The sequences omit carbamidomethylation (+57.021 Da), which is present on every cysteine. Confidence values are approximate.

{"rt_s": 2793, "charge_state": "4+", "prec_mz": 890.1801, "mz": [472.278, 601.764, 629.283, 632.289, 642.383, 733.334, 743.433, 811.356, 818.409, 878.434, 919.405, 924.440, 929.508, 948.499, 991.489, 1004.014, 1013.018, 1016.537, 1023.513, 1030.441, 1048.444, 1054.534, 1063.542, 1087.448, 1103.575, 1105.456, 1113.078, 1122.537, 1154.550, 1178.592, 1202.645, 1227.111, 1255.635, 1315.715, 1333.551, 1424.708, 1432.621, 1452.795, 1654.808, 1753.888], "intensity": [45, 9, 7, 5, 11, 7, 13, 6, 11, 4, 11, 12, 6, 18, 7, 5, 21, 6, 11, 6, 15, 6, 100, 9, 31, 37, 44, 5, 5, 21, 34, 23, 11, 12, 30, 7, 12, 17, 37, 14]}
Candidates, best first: {"SKAESETGEEGPMVTESDIQHIVSSWTGIPVEK": 0.99}
Modified residues: none; Elemental formula: C152H241N39O57S; Calculated mass: 3556.6879 Da; Precursor error: +0.9 ppm; Matched intensity: 83%; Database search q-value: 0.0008; Protein match: Chaperone protein ClpC1, chloroplastic (CLPC1, Q9FI56); Location: 558-590; Taxon: Arabidopsis thaliana; Cleavage: one end was not made by the enzyme; Order not shown by the fragments: S1-E6, G8-E9, S17-Q20, G28-I29, P30-K33
Peak labels:
- 1063.542: y19(2+)
- 472.278: y4
- 1113.078: y20(2+)
- 1105.456: b11
- 1202.645: y11
- 1103.575: y10
- 1333.551: b13
- 1227.111: y22(2+)
- 1013.018: y18(2+)
- 1178.592: y21(2+)
- 948.499: y17(2+)
- 1452.795: y13
- 1048.444: b10
- 743.433: y7
- 1432.621: b14
- 1315.715: y12
- 919.405: b9
- 1255.635: y23(2+)
- 642.383: y6
- 818.409: y22(3+)
- 601.764: b12(2+)
- 1087.448: b11-18
- 733.334: b7
- 1054.534: y19-18(2+)
- 1016.537: y9
- 929.508: y8
- 1030.441: b10-18
- 632.289: b6
- 1004.014: y18-18(2+)

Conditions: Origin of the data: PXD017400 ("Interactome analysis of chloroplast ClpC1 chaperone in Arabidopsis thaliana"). Sample origin: Arabidopsis thaliana. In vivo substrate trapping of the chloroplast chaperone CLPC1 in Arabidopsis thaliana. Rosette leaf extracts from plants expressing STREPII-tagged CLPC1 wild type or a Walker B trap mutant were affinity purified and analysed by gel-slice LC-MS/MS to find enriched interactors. The sample: material: rosette leaf, StrepTactin affinity eluate. Enzyme used for proteolysis: trypsin. What were the spectra measured on? Q Exactive.